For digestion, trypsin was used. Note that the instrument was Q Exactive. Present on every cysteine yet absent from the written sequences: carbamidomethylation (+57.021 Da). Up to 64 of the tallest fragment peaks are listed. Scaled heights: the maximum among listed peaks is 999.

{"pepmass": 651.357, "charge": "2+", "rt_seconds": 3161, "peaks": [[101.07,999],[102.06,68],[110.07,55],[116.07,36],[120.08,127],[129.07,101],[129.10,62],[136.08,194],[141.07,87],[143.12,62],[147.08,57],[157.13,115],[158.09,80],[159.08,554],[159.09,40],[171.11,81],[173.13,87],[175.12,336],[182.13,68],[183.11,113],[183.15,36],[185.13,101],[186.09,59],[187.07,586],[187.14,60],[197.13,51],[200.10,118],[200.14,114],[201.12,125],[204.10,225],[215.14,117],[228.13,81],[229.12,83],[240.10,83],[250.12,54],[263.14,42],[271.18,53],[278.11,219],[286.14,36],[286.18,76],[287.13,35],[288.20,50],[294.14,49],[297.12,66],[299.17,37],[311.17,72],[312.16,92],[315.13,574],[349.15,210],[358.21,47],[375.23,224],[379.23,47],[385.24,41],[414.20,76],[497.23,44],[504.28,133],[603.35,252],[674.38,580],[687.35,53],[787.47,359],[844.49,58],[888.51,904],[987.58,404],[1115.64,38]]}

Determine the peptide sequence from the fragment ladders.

Precursor (2+) at m/z 651.357: neutral mass 1300.699 Da.

Starting from water plus a proton (19.018), the y series reads from the C-terminus:
y1 175.12: +156.10 = R
y2 288.20: +113.08 = L/I
y3 375.23: +87.03 = S
y4 504.28: +129.05 = E
y5 603.35: +99.07 = V
y6 674.38: +71.03 = A
y7 787.47: +113.09 = L/I
y8 888.51: +101.04 = T
y9 987.58: +99.07 = V
y10 1115.64: +128.06 = Q
Gap between the last y ion and the whole peptide (MH+): 186.07 = a gap that fits W, or A + D, or E + G (order open)

b ions: N-terminus first, starting mass one proton (1.007):
b? 187.07: +186.06 = a gap that fits W, or A + D, or E + G (order open)
b? 315.13: +128.06 = Q
b? 414.20: +99.07 = V

Partial sequence: [186.06 Da]QVTLAVESLR. L is written for L/I.

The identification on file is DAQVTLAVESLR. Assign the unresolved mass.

DA accounts for the 186.06 gap (calc. 186.064).
Calculated mass 1300.699 Da; observed 1300.699 Da.

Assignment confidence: high, 99%
Identified fragments: imm. Q at 101.07 | imm. E at 102.06 | int. AV-CO at 143.12 | int. LA-CO at 157.13 | y1-NH3 at 158.09 | a2 at 159.08 | int. AV at 171.11 | int. VT-CO at 173.13 | y1 at 175.12 | int. VT-H2O at 183.11 | int. LA at 185.13 | b2 at 187.07 | int. TL-CO at 187.14 | int. TL-H2O at 197.13 | int. AQ at 200.10 | int. QV-CO at 200.14 | int. VT at 201.12 | int. TL at 215.14 | int. QV at 228.13 | int. VE at 229.12 | y2-NH3 at 271.18 | int. TLA at 286.18 | a3 at 287.13 | y2 at 288.20 | b3-H2O at 297.12 | int. AQV at 299.17 | b3 at 315.13 | y3-NH3 at 358.21 | y3 at 375.23 | int. VTLA at 385.24 | b4 at 414.20 | b5-H2O at 497.23 | y4 at 504.28 | y5 at 603.35 | y6 at 674.38 | y7 at 787.47 | y8 at 888.51 | y9 at 987.58 | y10 at 1115.64